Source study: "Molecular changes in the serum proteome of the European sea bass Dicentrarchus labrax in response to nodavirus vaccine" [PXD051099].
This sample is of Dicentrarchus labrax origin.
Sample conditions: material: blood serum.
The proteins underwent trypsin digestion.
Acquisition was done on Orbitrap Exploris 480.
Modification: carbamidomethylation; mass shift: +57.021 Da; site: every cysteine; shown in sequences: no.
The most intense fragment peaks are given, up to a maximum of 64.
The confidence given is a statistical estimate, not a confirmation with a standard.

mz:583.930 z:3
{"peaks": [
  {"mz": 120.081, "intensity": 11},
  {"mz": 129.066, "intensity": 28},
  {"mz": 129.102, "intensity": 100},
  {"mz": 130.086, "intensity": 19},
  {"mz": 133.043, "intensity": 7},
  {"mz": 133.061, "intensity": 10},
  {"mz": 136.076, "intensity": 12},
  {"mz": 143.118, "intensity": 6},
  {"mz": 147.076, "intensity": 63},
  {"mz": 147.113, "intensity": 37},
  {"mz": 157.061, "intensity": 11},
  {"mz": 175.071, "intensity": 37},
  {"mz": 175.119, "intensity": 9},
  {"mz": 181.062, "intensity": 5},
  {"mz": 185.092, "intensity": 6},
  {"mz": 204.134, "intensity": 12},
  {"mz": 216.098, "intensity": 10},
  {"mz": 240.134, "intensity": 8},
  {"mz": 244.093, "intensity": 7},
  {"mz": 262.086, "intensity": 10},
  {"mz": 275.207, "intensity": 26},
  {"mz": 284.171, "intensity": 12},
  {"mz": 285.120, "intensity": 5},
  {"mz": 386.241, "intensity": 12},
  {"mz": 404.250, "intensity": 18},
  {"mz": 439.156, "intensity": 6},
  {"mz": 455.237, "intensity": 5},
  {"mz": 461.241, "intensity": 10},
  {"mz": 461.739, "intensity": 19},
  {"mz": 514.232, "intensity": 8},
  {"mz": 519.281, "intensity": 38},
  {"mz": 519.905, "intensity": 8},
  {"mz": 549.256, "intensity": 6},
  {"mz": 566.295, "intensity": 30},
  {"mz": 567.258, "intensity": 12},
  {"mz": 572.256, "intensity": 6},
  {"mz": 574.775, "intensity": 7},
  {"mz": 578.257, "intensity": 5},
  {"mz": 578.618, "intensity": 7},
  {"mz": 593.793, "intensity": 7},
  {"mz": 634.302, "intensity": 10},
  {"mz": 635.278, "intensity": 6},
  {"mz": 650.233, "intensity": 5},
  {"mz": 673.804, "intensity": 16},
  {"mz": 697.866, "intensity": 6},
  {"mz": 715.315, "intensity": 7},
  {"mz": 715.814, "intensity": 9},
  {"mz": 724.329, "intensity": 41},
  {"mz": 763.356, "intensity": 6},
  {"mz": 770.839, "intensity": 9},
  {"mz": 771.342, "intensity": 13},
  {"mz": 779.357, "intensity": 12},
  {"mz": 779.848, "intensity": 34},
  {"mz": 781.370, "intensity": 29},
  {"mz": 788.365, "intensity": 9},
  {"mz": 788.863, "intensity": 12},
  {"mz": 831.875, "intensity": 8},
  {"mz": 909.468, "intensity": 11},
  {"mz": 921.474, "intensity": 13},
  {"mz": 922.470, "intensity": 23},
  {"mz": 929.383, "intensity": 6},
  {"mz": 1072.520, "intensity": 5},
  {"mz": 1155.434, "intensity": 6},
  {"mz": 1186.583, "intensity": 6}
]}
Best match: SSQTCNYKFDN(deam)EKK, 0.99
PTMs: deamidation on N11; Matched intensity: 67%; Bonds covered: 13 of 13; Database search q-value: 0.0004; Measured neutral mass: 1748.768 Da
Fragment ions:
F immonium	120.08
y1-H2O	129.10
y1-NH3	130.09
C(cam) immonium	133.04
Y immonium	136.08
a2	147.08
y1	147.11
b2-H2O	157.06
b2	175.07
internal SQ	216.10
internal TC	262.09
y2	275.21
b3-H2O	285.12
y3-H2O	386.24
y3	404.25
y7²⁺	455.24
y4	519.28
precursor-NH3³⁺	578.26
y9²⁺	593.79
y5	634.30
y10²⁺	673.80
y11-NH3²⁺	715.81
y11²⁺	724.33
y6-H2O	763.36
y12-H2O²⁺	779.36
y12-NH3²⁺	779.85
y6	781.37
y12²⁺	788.37
y12²⁺ isotope	788.86
y13²⁺	831.88
y7	909.47
y8	1072.52
y9	1186.58